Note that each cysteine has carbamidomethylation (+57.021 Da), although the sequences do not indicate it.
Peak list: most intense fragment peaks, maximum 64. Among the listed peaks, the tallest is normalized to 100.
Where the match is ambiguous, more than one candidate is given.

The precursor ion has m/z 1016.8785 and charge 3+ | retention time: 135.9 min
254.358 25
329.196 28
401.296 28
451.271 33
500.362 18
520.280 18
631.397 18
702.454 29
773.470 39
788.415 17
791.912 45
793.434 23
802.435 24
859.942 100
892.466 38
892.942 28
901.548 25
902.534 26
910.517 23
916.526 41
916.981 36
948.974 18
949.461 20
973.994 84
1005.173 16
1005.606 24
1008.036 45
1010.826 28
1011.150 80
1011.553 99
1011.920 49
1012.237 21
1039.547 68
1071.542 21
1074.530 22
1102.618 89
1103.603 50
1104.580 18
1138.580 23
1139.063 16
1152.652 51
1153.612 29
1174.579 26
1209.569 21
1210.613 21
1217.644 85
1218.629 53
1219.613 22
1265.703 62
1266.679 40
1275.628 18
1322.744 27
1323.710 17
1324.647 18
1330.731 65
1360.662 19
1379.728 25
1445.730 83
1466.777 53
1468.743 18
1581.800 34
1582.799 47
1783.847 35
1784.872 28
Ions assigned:
| m/z | ion |
|---|---|
| 329.20 | b3 |
| 451.27 | y8++ |
| 500.36 | y4 |
| 520.28 | b9++ |
| 631.40 | y5 |
| 773.47 | y7 |
| 791.91 | y14++ |
| 793.43 | b15-H2O++ |
| 802.44 | b15++ |
| 859.94 | b16++ |
| 910.52 | b8 |
| 948.97 | y18++ |
| 973.99 | b18++ |
| 1011.55 | a9 |
| 1039.55 | b9 |
| 1074.53 | b20++ |
| 1102.62 | y10 |
| 1138.58 | b21++ |
| 1217.64 | y11 |
| 1265.70 | b11 |
| 1322.74 | b12 |
| 1324.65 | b25++ |
| 1330.73 | y12 |
| 1379.73 | b13 |
| 1445.73 | y13 |
| 1466.78 | b14 |
| 1582.80 | y14 |
| 1783.85 | y17 |
Top candidate: ATRPEELLELLGGSHDLDSNQAAMVLIR
Confidence: 0.99
Mods: none
Calculated mass: 3047.5710 Da
Precursor mass error: +14.0 ppm
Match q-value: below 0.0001
Organism: Homo sapiens

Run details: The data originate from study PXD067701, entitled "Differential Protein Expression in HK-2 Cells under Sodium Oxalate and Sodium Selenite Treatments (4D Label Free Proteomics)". The specimen is from Homo sapiens. Sample conditions: strain: HK-2; material: cells. Protein cleavage by trypsin. The spectra come from Q Exactive, and fragmentation was by HCD.